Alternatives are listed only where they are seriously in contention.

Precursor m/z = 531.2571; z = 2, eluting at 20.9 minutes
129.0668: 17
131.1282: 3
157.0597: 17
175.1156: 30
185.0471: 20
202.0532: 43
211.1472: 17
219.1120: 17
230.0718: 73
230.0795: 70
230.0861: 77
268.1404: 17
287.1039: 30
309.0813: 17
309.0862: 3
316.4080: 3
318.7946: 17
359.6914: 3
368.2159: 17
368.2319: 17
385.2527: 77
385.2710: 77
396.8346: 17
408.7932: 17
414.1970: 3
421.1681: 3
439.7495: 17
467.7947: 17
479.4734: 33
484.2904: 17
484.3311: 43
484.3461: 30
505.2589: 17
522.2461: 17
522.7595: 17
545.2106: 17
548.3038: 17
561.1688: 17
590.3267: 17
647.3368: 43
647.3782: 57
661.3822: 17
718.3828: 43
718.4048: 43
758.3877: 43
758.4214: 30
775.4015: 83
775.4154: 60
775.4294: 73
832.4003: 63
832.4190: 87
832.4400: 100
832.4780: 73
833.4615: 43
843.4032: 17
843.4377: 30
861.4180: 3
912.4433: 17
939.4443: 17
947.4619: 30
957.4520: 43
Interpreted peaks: {"y1": 175.1156, "b2": 230.0795, "b3": 287.1039, "y6++": 359.6914, "y3-NH3": 368.2319, "y3": 385.2527, "y4": 484.3311, "prec-H2O++": 522.2461, "prec-NH3++": 522.7595, "b6-NH3": 561.1688, "y5": 647.3368, "y6": 718.3828, "y7-NH3": 758.3877, "y7": 775.4154, "y8": 832.4400, "y9": 947.4619}
Proposed peptides:
- NDGGAM(diox)VPIR, 0.90
Modifications: dioxidation on M6
Elemental formula: C42H72N14O16S
Monoisotopic mass: 1060.4971 Da
Precursor error: +2.4 ppm
Bond coverage: 8 of 9
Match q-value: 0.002
Source protein: S-adenosylmethionine synthase (QYE76_052767, A0AAD8SW75)
Residues: 180-189
Species: Lolium multiflorum
Precursor neutral mass: 1060.500 Da
Order not shown by the fragments: P8-I9

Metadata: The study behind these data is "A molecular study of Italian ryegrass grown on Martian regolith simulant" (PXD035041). Biological source: Lolium multiflorum. Conditions of this sample: material: root. Digested with trypsin. Measurements were performed with TripleTOF 6600 as the instrument.